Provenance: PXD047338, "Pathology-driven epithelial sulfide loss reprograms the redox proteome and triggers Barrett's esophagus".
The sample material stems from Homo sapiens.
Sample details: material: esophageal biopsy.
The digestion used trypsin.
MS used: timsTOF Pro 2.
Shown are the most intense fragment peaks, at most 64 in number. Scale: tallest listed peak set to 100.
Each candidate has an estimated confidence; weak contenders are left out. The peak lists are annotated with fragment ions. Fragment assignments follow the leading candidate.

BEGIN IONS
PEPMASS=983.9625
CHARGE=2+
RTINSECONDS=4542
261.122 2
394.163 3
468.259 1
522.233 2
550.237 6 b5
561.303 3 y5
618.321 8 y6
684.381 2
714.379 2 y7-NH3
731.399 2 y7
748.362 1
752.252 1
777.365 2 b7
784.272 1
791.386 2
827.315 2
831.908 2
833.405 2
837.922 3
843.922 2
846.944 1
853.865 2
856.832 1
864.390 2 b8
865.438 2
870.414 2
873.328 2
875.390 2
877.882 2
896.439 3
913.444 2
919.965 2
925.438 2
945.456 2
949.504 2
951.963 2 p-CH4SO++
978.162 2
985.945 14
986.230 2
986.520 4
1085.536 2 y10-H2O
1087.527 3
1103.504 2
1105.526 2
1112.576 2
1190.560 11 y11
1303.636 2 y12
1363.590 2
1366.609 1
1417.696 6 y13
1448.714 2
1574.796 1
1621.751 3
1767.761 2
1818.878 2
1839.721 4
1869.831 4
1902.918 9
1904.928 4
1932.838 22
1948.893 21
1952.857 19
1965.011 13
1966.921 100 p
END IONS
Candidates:
- M[Oxidation]M[Oxidation]VGVNISDEQLGSIADR - 90%
Modified residues: oxidation on M1 and oxidation on M2
Elemental formula: C79H135N23O31S2
Calculated mass: 1965.9136 Da
Error: -1.6 ppm
Intensity explained: 43%
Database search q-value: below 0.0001
Source protein: Calcineurin B homologous protein 1 (CHP1, Q99653)
Position in protein: 141-158
Measured neutral mass: 1965.910 Da
Order not shown by the fragments: M1-V5, D9-Q11, S14-R18